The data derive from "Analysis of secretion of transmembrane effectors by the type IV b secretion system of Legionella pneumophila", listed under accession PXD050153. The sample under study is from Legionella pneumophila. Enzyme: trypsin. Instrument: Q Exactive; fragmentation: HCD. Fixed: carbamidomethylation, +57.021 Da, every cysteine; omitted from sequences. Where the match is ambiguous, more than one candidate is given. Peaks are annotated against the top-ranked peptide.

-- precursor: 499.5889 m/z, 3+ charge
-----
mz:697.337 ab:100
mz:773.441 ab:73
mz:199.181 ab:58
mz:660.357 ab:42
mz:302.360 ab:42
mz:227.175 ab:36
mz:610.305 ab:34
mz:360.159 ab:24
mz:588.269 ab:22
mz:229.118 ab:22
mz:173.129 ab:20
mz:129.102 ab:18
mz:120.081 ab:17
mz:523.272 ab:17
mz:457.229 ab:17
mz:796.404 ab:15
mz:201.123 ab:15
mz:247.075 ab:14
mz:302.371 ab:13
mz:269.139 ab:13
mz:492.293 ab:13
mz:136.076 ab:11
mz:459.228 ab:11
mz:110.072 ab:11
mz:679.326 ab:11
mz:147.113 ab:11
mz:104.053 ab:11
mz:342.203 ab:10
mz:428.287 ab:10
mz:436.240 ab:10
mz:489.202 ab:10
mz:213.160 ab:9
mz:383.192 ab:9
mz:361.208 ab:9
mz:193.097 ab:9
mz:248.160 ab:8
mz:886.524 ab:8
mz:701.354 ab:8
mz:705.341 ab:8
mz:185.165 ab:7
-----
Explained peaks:
ion	m/z
y7	697.337
y6	610.305
b3	360.159
b5	588.269
y1-H2O	129.102
y5	523.272
internal-DLVE	457.229
y8	796.404
b2	247.075
b4	459.228
y7-H2O	679.326
y1	147.113
imm(M)	104.053
internal-LVE	342.203
y4	436.240
y2	248.160
b6	701.354
Top candidate: MDLVEIVSSSSTTK (high, 99%)
Modified residues: none | Elemental formula: C62H109N15O25S | Precursor error: +0.6 ppm | Explained intensity: 42% | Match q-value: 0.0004 | Measured neutral mass: 1495.745 Da
Probably mixed in: LLIGLEVDK/2 at m/z 500.31, with b2 227.175, y3 361.208, y6 660.357, y7 773.441, y8 886.524